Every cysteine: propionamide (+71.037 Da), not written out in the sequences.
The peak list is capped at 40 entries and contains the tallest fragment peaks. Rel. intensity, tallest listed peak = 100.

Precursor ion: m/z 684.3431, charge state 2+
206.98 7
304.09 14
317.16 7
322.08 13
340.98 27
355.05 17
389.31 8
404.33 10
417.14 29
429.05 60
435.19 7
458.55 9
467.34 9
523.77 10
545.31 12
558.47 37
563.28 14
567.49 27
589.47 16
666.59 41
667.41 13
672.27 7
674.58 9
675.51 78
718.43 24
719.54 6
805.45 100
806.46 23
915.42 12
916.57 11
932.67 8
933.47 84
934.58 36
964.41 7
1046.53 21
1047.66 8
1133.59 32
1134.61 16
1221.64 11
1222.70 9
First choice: AYSIQSENASGLK
ID confidence: 0.99
Modifications: none
Formula: C58H94N16O22
Mass error: -0.9 ppm
Explained intensity: 76%
Cleavages seen: 9 of 12
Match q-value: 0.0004
Measured neutral mass: 1366.672 Da
Peak labels:
a2	206.98
b3-H2O	304.09
y3	317.16
b3	322.08
y4	404.33
b4-H2O	417.14
b4	435.19
y9(2+)	467.34
y10(2+)	523.77
b5-H2O	545.31
y11-H2O(2+)	558.47
b5	563.28
y11(2+)	567.49
y6	589.47
precursor-H2O(2+)	675.51
y7	718.43
y7 M+1	719.54
y8	805.45
y8 M+1	806.46
y9-H2O	915.42
y9	933.47
y9 M+1	934.58
b9	964.41
y10	1046.53
y10 M+1	1047.66
y11	1133.59
y11 M+1	1134.61
b12	1221.64
b12 M+1	1222.70

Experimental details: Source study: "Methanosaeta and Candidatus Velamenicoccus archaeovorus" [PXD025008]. Sample conditions: run type: fraction series; organism: Methanosaeta and Candidatus Velamenicoccus archaeovorus (enrichment culture); material: cells; medium: methanogenic medium with limonene as carbon source; fraction: gel slice 01. The digesting enzyme was trypsin. The fragmentation method was CID, and the measurements were made on LTQ Orbitrap Velos. Fragment m/z values are accurate only to about 0.5.